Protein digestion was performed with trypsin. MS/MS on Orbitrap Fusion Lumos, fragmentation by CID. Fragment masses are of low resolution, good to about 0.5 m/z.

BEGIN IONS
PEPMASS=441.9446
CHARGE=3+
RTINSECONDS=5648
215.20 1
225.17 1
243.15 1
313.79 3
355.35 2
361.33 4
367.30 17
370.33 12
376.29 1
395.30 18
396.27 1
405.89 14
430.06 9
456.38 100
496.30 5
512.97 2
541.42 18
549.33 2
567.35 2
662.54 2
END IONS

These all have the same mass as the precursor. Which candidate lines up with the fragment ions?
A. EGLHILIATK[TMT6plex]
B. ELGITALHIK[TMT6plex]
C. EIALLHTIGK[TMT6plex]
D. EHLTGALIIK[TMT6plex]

Select B (ELGITALHIK[TMT6plex]).

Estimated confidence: 99%
Interpreted peaks:
y(3)^2: 313.79
y(8)-18^3: 355.35
y(4)^2: 370.33
b(4)-18: 395.30
b(4)-18 isotope: 396.27
y(5)^2: 405.89
y(6)^2: 456.38
b(5)-18: 496.30
y(8)^2: 541.42